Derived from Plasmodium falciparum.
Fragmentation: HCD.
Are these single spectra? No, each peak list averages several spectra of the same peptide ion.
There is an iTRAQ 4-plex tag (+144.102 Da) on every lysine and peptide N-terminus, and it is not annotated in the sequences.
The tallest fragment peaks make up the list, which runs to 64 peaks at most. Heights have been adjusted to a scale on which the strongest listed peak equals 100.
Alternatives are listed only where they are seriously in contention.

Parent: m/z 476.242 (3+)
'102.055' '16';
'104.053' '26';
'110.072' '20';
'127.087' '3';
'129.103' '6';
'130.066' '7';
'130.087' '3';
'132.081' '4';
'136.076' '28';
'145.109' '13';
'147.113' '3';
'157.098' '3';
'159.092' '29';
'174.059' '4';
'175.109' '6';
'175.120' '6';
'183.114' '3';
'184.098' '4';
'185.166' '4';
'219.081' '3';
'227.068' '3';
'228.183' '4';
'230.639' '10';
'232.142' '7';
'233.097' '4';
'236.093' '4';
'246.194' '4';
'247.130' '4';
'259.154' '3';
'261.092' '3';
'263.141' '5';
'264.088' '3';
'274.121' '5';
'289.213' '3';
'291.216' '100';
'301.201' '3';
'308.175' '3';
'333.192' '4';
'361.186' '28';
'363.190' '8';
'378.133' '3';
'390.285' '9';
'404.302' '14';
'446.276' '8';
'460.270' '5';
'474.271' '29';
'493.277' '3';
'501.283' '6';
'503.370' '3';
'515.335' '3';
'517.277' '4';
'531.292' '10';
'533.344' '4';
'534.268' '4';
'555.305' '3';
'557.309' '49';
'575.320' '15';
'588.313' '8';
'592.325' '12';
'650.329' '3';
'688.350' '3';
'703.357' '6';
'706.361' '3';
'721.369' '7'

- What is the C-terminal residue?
  K = lysine.

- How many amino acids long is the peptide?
  9 residues.

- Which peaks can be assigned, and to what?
  291.216 y1, 592.325 y3, 721.369 y4, 232.142 b1, 361.186 b2, 474.271 b3, 575.320 b4, 706.361 b5, 460.270 y2-NH3, 230.639 y2-NH3++, 703.357 y4-H2O, 557.309 b4-H2O, 688.350 b5-H2O, 333.192 a2, 446.276 a3, 233.097 int. TM, 261.092 int. ME, 102.055 immonium E, 104.053 immonium M, 159.092 immonium W, 145.109 whole tag

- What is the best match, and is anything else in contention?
  SELTMEDWK
Reliability: near certain, 99%

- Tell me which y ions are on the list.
  y1, y3 and y4.

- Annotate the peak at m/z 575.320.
  m/z 575.320 is labelled b4, which refers to the first 4 residues (SELT), charge 1+.